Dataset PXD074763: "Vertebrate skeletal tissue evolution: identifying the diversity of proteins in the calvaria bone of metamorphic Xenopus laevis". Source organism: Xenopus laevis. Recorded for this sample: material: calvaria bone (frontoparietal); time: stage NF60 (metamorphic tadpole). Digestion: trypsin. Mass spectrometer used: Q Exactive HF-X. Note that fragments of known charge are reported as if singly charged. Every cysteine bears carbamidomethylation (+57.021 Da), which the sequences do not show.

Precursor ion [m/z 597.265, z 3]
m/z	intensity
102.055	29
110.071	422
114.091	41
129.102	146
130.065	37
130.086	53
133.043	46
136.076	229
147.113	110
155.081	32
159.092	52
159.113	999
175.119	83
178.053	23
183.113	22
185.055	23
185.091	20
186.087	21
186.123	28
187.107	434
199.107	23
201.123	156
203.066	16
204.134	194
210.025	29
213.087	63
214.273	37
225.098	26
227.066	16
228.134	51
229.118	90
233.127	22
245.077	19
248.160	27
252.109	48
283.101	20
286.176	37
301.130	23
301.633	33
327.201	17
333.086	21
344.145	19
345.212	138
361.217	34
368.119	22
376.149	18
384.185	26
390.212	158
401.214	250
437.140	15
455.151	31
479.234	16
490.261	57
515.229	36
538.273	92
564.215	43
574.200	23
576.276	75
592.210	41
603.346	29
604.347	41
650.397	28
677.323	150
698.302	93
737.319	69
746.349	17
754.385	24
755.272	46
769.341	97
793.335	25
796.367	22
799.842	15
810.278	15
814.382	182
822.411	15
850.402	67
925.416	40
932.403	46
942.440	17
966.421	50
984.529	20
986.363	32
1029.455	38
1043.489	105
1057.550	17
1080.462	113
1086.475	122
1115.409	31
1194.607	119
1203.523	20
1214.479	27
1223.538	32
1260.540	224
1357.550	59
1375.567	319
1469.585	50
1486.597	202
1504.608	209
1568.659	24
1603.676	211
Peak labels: 147.113 is y1 +K, 204.134 is y2 +G, 390.212 is y3 +W, 576.276 is y5 +GE, 677.323 is y6 +T, 814.382 is y7 +H, 942.440 is y8 +Q, 1043.489 is y9 +T, 1203.523 is y10 +C, 1260.540 is y11 +G, 1375.567 is y12 +D, 1504.608 is y13 +E, 1603.676 is y14 +V, 187.107 is b2 +SV, 286.176 is b3 +V, 129.102 is y1-H2O, 130.086 is y1-NH3, 186.123 is y2-H2O, 796.367 is y7-H2O, 925.416 is y8-NH3, 1357.550 is y12-H2O, 1486.597 is y13-H2O, 793.335 is y14-H2O^2, 159.113 is a2, 201.123 is int VE-CO, 227.066 is int ED-H2O, 229.118 is int VE, 245.077 is int ED, 333.086 is int DGC, 344.145 is int VED, 102.055 is E immonium, 110.071 is H immonium, 133.043 is C(cam) immonium, 159.092 is W immonium
Peptide: SVVEDGCTQHTGEWGK, 99%
Mods: only the fixed ones
Calculated mass: 1788.7737 Da
Bonds covered: 13 of 15
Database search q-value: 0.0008
Measured neutral mass: 1788.773 Da